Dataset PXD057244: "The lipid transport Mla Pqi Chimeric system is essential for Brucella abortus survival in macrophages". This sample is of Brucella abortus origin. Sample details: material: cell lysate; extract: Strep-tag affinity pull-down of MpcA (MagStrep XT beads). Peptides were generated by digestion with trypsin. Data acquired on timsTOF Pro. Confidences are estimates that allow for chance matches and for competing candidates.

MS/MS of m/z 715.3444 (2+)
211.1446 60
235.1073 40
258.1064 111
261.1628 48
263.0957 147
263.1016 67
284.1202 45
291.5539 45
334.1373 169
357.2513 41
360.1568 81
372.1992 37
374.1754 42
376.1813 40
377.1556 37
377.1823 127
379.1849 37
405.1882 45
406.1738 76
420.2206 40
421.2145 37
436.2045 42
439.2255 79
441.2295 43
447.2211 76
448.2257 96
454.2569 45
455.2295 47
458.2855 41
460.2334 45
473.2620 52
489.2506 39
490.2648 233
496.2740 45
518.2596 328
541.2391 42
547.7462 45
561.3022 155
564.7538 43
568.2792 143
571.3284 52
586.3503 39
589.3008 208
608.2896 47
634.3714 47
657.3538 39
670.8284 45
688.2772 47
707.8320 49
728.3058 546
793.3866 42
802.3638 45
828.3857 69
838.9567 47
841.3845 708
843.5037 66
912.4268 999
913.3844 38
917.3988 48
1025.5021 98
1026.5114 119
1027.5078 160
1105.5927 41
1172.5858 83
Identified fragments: internal DF-CO at 235.1073 | b3+ at 258.1064 | internal DF at 263.1016 | internal ADF at 334.1373 | y3-H2O+ at 421.2145 | y3+ at 439.2255 | internal ADFL at 447.2211 | a5+ at 490.2648 | b5+ at 518.2596 | a6+ at 561.3022 | y4+ at 568.2792 | b6+ at 589.3008 | y11-H2O++ at 670.8284 | y5+ at 728.3058 | y6+ at 841.3845 | y7+ at 912.4268 | y8+ at 1025.5021 | y8+ isotope at 1026.5114 | y9+ at 1172.5858
Sequence: AADFLAIC[Carbamidomethyl]ETYR, probability 0.99
Mass error: +2.4 ppm
Neutral mass: 1428.674 Da
Residues whose order the peaks leave open: A1-D3, T10-R12